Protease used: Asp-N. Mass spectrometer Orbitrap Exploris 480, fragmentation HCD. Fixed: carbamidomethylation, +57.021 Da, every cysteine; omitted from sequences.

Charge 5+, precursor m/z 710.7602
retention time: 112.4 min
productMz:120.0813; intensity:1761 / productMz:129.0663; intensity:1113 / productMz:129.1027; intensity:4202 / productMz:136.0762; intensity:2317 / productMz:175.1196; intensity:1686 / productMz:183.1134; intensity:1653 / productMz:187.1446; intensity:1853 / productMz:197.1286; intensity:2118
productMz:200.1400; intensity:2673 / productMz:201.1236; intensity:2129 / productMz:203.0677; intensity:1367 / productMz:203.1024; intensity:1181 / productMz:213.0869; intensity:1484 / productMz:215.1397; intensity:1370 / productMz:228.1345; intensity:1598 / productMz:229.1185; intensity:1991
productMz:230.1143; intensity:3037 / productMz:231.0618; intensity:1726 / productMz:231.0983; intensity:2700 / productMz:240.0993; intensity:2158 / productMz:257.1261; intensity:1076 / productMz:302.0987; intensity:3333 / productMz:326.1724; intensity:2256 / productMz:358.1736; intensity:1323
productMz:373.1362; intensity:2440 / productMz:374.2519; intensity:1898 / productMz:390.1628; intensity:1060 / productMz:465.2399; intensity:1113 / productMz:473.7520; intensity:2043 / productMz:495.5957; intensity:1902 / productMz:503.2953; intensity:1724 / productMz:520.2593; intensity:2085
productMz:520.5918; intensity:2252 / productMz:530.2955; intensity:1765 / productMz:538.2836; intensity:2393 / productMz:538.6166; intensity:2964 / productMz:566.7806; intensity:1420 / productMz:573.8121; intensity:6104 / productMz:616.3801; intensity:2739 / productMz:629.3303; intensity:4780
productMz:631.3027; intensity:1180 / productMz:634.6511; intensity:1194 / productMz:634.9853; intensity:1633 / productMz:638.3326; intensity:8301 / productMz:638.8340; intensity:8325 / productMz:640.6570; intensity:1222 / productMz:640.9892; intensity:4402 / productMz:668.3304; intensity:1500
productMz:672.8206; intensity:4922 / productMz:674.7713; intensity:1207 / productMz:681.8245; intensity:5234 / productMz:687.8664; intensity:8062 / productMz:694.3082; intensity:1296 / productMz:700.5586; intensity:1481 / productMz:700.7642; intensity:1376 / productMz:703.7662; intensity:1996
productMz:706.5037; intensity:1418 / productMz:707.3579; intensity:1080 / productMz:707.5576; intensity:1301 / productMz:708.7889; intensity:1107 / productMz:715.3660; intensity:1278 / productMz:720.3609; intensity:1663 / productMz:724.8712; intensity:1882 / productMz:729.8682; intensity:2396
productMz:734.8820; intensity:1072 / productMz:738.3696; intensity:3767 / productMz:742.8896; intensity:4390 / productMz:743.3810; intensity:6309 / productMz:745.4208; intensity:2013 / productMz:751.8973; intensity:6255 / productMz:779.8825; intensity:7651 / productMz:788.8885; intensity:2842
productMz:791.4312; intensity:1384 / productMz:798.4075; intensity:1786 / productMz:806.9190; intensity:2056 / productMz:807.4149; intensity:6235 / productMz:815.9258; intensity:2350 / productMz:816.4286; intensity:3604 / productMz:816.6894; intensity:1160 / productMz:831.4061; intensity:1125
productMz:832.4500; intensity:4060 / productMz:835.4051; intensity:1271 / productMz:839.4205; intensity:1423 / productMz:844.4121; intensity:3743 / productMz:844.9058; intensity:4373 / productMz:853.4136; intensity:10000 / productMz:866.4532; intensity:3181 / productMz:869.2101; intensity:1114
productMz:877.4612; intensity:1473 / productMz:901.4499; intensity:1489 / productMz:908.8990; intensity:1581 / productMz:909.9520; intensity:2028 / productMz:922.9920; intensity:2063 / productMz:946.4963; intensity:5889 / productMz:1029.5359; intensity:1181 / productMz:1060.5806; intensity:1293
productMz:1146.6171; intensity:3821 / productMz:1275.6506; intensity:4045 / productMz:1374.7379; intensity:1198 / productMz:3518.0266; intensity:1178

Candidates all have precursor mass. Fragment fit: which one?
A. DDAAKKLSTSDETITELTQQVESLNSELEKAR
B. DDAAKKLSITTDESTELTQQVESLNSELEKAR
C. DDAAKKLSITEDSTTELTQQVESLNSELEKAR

Option A, DDAAKKLSTSDETITELTQQVESLNSELEKAR. The number of matched b and y ions is 31 for A, 28 for B and 28 for C.

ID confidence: 99%
Peaks accounted for: 175.12: y1 | 374.25: y3 | 503.30: y4 | 616.38: y5 | 745.42: y6 | 832.45: y7 | 946.50: y8 | 473.75: y8++ | 530.30: y9++ | 1146.62: y10 | 573.81: y10++ | 1275.65: y11 | 638.33: y11++ | 1374.74: y12 | 687.87: y12++ | 751.90: y13++ | 815.93: y14++ | 866.45: y15++ | 922.99: y16++ | 231.06: b2 | 302.10: b3 | 373.14: b4 | 629.33: b6 | 566.78: b11++ | 631.30: b12++ | 681.82: b13++ | 738.37: b14++ | 788.89: b15++ | 853.41: b16++ | 909.95: b17++ | 640.66: b18+++ | 465.24: y8-NH3++ | 742.89: y13-H2O++ | 743.38: y13-NH3++ | 806.92: y14-H2O++ | 807.41: y14-NH3++ | 1029.54: y18-NH3++ | 672.82: b13-H2O++ | 779.88: b15-H2O++ | 844.41: b16-H2O++ | 844.91: b16-NH3++ | 901.45: b17-NH3++ | 203.07: a2 | 707.36: precursor-NH3^5 | 183.11: int LS-H2O | 187.14: int TI-CO | 197.13: int TI-H2O | 200.14: int AK | 201.12: int LS | 203.10: int ET-CO | 213.09: int ET-H2O | 215.14: int TI | 228.13: int QV | 229.12: int VE | 230.11: int TQ | 231.10: int ET | 257.13: int QQ | 358.17: int TQQ | 638.83: y11++ isotope | 707.56: precursor-NH3^5 isotope | 816.43: y14++ isotope